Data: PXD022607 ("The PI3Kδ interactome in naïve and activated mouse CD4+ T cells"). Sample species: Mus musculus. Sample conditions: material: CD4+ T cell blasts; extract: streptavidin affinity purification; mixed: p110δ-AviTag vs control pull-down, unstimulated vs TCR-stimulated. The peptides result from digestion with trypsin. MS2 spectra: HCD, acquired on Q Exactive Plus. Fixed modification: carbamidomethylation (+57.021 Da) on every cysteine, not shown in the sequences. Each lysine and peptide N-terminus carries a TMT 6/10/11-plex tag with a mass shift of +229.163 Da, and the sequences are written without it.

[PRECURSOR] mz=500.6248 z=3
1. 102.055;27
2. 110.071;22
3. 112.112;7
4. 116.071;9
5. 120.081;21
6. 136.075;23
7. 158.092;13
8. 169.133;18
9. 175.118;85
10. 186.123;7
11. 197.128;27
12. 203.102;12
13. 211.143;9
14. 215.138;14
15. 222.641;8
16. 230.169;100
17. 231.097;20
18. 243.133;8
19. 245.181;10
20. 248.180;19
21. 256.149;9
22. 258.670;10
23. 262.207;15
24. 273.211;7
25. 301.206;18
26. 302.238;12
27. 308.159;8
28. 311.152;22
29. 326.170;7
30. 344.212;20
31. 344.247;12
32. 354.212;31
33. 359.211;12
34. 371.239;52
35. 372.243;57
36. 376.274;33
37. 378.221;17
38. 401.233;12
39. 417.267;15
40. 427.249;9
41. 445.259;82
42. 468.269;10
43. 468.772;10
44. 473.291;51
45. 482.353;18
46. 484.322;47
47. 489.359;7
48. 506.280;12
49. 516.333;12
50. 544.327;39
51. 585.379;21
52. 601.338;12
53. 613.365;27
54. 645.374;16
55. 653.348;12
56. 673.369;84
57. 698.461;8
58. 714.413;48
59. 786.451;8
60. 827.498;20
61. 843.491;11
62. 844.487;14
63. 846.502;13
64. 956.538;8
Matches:
- NTVEITELPVR (prob. 99%)
Modified residues: only the fixed ones
Calculated monoisotopic mass: 1498.8558 Da
Precursor mass error: -2.1 ppm
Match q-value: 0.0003
Neutral mass: 1498.853 Da
Ion assignments: y1 175.118; y3 371.239; y3^2 186.123; y4 484.322; y5 613.365; y6 714.413; y7 827.498; y8 956.538; b1 344.212; b2 445.259; b3 544.327; b4 673.369; b5 786.451; y1-NH3 158.092; y3-NH3 354.212; b2-H2O 427.249; a2 417.267; a3 516.333; a4 645.374; PV-CO internal 169.133; PV internal 197.128; TE-CO internal 203.102; LP internal 211.143; IT internal 215.138; TE internal 231.097; EI internal 243.133; immonium E 102.055; intact tag 230.169